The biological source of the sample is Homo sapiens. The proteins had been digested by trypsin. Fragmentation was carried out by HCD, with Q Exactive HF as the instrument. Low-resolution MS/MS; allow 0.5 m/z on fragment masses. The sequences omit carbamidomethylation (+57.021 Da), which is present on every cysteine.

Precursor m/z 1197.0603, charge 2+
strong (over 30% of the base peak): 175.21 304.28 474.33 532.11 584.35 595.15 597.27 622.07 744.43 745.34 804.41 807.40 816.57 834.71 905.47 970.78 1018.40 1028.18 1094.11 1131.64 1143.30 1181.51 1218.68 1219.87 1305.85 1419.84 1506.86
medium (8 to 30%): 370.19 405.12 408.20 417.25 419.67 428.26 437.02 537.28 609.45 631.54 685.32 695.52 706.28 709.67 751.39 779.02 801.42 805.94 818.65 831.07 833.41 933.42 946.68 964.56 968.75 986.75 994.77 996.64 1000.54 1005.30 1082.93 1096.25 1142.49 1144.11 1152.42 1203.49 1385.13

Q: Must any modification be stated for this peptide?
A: No, there is none to report.

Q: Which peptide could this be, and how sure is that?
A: STPANSNTNSNSSLITSQDAVER - 99%

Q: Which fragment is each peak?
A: 175.21: y1; 304.28: y2; 474.33: y4; 804.41: y7; 905.47: y8; 1000.54: y9-H2O; 1131.64: y10; 1218.68: y11; 1219.87: y11 13C; 1305.85: y12; 1419.84: y13; 1506.86: y14

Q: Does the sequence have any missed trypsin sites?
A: No missed sites.

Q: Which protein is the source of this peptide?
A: Protein strawberry notch homolog 1 (SBNO1, A3KN83), residues 828 to 850.

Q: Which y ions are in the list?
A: y1, y2, y4, y7, y8, y10, y11, y12, y13 and y14.